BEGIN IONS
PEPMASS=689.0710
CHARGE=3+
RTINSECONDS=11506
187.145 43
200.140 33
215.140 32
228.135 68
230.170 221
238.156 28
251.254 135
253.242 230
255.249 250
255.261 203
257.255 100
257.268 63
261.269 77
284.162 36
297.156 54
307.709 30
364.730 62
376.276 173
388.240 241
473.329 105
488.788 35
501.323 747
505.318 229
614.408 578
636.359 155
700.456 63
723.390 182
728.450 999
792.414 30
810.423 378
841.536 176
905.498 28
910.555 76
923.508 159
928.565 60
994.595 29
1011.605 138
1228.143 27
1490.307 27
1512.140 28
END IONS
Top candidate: (+229.16)-SAIINISTLLSSMEK(+229.16) (almost certain)
Modified residues: a TMT 6/10/11-plex tag on the N-terminus and a TMT 6/10/11-plex tag on K15; Calculated mass: 2064.1906 Da; Explained intensity: 78%; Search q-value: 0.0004; Order taken from the database: S1-A2, T8-L9
Peak labels: b5 728.450 | b3 501.323 | b4 614.408 | y5 810.423 | b2 388.240 | y2 505.318 | whole tag 230.170 | y4 723.390 | b6 841.536 | y1 376.276 | y6 923.508 | y3 636.359 | b8-H2O 1011.605 | a3 473.329 | b7-H2O 910.555 | internal IN 228.135 | a5 700.456 | b7 928.565 | internal TL-CO 187.145 | internal IN-CO 200.140 | internal TL 215.140 | y5-H2O 792.414 | y6-H2O 905.498

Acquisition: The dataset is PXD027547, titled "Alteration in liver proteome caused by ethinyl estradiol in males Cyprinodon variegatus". The sample under study is from Cyprinodon variegatus. Recorded for this sample: run type: fraction series; material: liver; sex: male; TMT mix: 5 ethinyl estradiol 100 ng/L pools and 5 solvent control (DMSO) pools; time: 7 days exposure. Protein cleavage by trypsin. Spectra from LTQ Orbitrap Elite.